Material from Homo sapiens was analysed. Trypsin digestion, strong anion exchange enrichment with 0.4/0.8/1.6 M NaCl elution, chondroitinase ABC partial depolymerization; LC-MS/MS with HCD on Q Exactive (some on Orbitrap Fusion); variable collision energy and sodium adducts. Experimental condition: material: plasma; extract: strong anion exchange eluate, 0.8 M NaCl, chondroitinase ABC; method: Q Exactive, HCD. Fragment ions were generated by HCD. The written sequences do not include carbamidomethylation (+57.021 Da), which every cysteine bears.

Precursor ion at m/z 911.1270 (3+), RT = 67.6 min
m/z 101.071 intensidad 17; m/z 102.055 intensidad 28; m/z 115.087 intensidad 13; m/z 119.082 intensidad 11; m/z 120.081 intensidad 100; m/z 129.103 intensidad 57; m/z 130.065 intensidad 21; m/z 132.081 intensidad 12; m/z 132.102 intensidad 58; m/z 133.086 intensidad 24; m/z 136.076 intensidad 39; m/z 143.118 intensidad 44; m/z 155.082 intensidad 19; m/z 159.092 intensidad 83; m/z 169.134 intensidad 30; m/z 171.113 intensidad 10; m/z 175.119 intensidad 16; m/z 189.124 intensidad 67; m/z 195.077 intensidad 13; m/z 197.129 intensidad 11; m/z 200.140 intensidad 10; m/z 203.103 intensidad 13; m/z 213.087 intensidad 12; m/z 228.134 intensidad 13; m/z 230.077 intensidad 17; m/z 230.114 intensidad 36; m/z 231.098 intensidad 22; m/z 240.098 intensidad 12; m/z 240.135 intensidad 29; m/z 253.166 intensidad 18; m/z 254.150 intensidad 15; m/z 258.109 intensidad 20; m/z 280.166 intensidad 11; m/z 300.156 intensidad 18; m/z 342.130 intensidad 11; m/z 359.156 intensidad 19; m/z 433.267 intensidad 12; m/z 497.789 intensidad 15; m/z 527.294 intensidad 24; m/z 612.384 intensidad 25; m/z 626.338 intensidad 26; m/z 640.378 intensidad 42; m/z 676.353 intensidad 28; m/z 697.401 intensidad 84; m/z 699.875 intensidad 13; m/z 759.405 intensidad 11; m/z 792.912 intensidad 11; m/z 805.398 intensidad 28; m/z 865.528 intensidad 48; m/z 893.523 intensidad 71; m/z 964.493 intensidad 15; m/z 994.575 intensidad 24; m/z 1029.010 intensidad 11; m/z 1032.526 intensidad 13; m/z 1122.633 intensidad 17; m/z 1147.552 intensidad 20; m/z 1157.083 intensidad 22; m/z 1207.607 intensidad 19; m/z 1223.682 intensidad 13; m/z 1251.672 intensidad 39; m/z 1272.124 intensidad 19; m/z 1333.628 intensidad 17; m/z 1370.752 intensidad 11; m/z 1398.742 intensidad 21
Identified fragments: y1 at 132.102 | y2 at 189.124 | y6 at 676.353 | y7 at 805.398 | y9 at 1032.526 | y10 at 1147.552 | y11 at 1333.628 | b4 at 527.294 | b5 at 640.378 | b6 at 697.401 | b8 at 893.523 | b9 at 994.575 | b9 2+ at 497.789 | b10 at 1122.633 | b11 at 1251.672 | b11 2+ at 626.338 | b12 at 1398.742 | b12 2+ at 699.875 | b13 2+ at 792.912 | b19 2+ at 1157.083 | b20 2+ at 1207.607 | b21 2+ at 1272.124 | y2-H2O at 171.113 | y3-H2O at 300.156 | b2-NH3 at 253.166 | a5 at 612.384 | a8 at 865.528 | a11 at 1223.682 | a12 at 1370.752 | internal-GP at 155.082 | internal-PV-CO at 169.134 | internal-PV at 197.129 | internal-NL-CO at 200.140 | internal-ET-CO at 203.103 | internal-ET-H2O at 213.087 | internal-NL at 228.134 | internal-DN at 230.077 | internal-TQ at 230.114 | internal-ET at 231.098 | internal-EQ-H2O at 240.098 | internal-GPV at 254.150 | internal-EQ at 258.109 | internal-TQE at 359.156 | immonium Q at 101.071 | immonium E at 102.055 | immonium F at 120.081 | immonium W at 159.092
Candidate: LREQLGPVTQEFWDNLEKETEGL [0.99]
Elemental formula: C121H187N31O41; Monoisotopic mass: 2730.3501 Da; Cleavages seen: 16 of 22; Protein match: Apolipoprotein A-I (APOA1, P02647); Protein positions: 84-106; Organism: Homo sapiens